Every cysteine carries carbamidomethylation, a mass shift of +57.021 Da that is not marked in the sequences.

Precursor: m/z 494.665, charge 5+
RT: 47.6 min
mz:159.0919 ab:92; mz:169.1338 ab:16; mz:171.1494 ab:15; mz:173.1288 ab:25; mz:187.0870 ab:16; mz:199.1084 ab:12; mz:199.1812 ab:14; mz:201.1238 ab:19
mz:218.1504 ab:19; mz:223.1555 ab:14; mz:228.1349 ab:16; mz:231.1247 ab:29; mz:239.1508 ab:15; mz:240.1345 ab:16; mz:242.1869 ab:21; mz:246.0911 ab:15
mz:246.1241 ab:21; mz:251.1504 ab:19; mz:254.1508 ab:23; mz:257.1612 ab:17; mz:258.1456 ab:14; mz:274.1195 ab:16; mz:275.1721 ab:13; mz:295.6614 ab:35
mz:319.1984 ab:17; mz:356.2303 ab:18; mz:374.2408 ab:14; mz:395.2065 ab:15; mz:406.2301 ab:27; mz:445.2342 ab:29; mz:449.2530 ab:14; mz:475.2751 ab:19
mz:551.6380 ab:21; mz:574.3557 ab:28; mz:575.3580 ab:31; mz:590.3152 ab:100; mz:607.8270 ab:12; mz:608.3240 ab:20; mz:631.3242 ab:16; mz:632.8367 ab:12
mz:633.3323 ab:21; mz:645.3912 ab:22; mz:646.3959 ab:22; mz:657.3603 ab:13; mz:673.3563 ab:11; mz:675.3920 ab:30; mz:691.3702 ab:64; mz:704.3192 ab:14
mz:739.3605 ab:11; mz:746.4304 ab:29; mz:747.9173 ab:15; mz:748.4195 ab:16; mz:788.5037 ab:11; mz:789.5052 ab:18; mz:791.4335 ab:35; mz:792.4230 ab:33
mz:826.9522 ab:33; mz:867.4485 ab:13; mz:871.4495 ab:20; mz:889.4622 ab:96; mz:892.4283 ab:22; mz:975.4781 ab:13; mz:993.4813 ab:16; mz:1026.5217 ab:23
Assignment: IKNMGSWASLVQKHPTTPSSTAK, 99%
Modified residues: none | Formula: C108H177N31O33S | Calculated mass: 2468.2846 Da | Cleavages seen: 13 of 22 | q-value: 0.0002 | Protein's organism: Homo sapiens | Measured neutral mass: 2468.289 Da
Peak assignments: 159.0919 -> immonium W | 199.1084 -> PT internal | 201.1238 -> y2-NH3 | 218.1504 -> y2 | 228.1349 -> VQ internal | 242.1869 -> b2 | 246.0911 -> NM internal | 246.1241 -> SW-CO internal | 257.1612 -> QK internal | 274.1195 -> SW internal | 295.6614 -> y6^2+ | 319.1984 -> y3 | 356.2303 -> b3 | 406.2301 -> y4 | 445.2342 -> y9^2+ | 551.6380 -> y16^3+ | 590.3152 -> y6 | 631.3242 -> b6 | 632.8367 -> y12-H2O^2+ | 633.3323 -> y12-NH3^2+ | 673.3563 -> y7-H2O | 691.3702 -> y7 | 747.9173 -> y14^2+ | 748.4195 -> y14^2+ iso1 | 791.4335 -> y15^2+ | 826.9522 -> y16^2+ | 871.4495 -> y9-H2O | 889.4622 -> y9 | 975.4781 -> b9 | 1026.5217 -> y10

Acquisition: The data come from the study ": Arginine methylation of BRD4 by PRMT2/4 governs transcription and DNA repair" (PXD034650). Material from Homo sapiens was analysed. Sample details: strain: HEK293T; material: Myc-BRD4 immunoprecipitate gel band; genotype: overexpression of Myc-BRD4. Enzymatic digestion was performed using trypsin. The measurements used Orbitrap Fusion Lumos as the mass spectrometer and HCD for fragmentation.